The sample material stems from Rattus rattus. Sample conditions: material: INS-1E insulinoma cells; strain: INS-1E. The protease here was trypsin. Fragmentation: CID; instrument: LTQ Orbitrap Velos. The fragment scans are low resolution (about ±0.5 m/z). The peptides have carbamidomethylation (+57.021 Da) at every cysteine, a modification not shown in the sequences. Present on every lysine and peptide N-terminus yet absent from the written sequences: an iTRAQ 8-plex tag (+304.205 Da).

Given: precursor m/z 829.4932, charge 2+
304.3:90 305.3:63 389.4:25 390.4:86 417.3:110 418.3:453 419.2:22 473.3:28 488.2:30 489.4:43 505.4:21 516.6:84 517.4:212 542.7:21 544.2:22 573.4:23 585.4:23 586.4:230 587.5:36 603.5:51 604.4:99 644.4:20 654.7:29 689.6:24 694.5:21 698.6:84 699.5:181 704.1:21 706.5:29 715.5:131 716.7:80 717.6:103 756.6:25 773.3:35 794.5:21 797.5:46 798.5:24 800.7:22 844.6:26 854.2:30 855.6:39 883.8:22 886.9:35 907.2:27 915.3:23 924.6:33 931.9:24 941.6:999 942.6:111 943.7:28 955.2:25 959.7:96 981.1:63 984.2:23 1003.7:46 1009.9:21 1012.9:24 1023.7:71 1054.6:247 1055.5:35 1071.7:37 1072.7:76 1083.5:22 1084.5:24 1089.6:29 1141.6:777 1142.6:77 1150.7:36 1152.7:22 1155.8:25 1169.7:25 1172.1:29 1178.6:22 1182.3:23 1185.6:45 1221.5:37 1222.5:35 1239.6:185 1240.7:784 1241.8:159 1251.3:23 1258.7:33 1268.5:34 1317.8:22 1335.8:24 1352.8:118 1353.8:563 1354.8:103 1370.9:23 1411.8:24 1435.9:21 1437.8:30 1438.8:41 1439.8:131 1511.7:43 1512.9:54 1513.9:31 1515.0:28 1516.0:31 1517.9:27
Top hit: LVSLPEEIGQLR [99%]
Chemical formula: C67[13C]7H128N19[15N]O22 | Calculated mass: 1656.9717 Da | Mass error: +0.1 ppm | Bonds covered: 8 of 11 | Stretches of unproven order: P5-E6, G9-Q10, L11-R12
Ion assignments:
m/z 941.6: y8
m/z 1240.7: y11
m/z 1141.6: y10
m/z 1353.8: b10-NH3
m/z 418.3: b1
m/z 1054.6: y9
m/z 586.4: y5 or b3-H2O
m/z 517.4: b2
m/z 699.5: b4-H2O
m/z 1241.8: y11 iso1
m/z 715.5: y6
m/z 1352.8: b10-H2O
m/z 942.6: y8 iso1
m/z 1354.8: b10-NH3 iso1
m/z 717.6: b4
m/z 604.4: b3
m/z 390.4: a1
m/z 1142.6: y10 iso1
m/z 1072.7: b7
m/z 489.4: a2
m/z 1055.5: y9 iso1
m/z 473.3: y4
m/z 689.6: a4
m/z 1370.9: b10
m/z 419.2: b1 iso1